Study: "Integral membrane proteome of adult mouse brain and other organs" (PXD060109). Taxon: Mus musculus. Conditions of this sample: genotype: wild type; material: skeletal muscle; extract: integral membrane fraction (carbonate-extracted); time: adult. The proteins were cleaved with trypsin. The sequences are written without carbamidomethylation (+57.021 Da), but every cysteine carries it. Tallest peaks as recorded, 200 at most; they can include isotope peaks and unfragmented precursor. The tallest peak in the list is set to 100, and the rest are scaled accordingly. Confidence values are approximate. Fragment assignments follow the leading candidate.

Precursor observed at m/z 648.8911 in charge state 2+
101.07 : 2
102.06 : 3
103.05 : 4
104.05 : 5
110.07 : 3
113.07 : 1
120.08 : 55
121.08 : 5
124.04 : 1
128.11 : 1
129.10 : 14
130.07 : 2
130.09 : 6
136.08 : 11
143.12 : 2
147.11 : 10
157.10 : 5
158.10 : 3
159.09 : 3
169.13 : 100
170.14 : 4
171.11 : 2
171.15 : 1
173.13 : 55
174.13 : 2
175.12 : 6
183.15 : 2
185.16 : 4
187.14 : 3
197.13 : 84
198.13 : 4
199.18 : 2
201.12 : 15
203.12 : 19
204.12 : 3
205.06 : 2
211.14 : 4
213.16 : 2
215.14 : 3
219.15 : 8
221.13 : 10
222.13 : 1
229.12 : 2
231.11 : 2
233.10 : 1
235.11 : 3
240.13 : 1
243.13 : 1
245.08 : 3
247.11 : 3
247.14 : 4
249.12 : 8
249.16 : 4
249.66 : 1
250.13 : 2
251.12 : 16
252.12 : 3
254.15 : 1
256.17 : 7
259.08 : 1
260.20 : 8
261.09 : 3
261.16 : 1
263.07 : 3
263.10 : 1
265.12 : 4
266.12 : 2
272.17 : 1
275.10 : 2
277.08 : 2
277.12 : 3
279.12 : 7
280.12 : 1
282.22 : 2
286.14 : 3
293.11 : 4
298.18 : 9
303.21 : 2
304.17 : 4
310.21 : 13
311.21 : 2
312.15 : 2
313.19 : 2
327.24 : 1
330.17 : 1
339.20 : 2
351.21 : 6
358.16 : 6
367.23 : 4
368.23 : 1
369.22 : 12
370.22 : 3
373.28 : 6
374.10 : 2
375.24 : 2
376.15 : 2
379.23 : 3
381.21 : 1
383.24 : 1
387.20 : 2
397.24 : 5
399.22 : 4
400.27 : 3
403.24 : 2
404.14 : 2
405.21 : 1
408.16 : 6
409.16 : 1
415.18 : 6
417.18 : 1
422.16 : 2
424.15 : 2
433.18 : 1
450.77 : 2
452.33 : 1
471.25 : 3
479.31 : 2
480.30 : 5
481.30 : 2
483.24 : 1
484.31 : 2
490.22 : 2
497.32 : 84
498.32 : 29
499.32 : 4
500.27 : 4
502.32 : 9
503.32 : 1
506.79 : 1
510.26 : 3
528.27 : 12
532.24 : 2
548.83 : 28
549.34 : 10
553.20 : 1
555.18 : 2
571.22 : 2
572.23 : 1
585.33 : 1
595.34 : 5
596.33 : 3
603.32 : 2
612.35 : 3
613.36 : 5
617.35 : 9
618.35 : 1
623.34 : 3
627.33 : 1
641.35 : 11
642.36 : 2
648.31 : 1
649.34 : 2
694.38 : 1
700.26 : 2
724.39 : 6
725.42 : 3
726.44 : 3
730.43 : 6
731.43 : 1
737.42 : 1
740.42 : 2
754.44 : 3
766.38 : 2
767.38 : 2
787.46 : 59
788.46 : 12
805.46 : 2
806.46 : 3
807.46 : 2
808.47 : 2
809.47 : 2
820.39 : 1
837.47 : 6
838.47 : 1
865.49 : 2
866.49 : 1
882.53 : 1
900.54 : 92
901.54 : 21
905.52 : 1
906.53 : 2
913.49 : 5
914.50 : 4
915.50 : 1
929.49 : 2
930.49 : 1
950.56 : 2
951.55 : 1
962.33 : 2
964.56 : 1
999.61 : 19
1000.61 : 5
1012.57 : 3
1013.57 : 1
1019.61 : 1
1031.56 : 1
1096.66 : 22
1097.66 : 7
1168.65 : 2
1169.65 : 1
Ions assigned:
- 102.06: imm. E
- 129.10: y1-H2O
- 130.09: y1-NH3
- 147.11: y1
- 173.13: a2
- 174.13: a2 M+1
- 201.12: b2
- 260.20: y2
- 286.14: internal GLD
- 298.18: b3
- 310.21: internal LPV
- 358.16: internal LDE
- 367.23: internal PVIG
- 373.28: y3
- 379.23: b4-H2O
- 397.24: b4
- 399.22: internal IGLD
- 415.18: internal GLDE
- 450.77: y8^2
- 471.25: internal LDEL
- 484.31: y4-H2O
- 502.32: y4
- 503.32: y4 M+1
- 548.83: y10^2
- 549.34: y10^2 M+1
- 595.34: internal PVIGLD
- 617.35: y5
- 618.35: y5 M+1
- 730.43: y6
- 731.43: y6 M+1
- 787.46: y7
- 788.46: y7 M+1
- 882.53: y8-H2O
- 900.54: y8
- 901.54: y8 M+1
- 999.61: y9
- 1000.61: y9 M+1
- 1096.66: y10
- 1097.66: y10 M+1
Suggested sequence: SLPVIGLDELLK, 0.99
Modifications: none
Molecular formula: C60H105N13O18
Mass error: -1.9 ppm
Matched intensity: 37%
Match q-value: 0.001
Protein match: Sarcoplasmic/endoplasmic reticulum calcium ATPase 1 (Atp2a1, Q8R429)
Residues: 974-985
Termini: one end was not made by the enzyme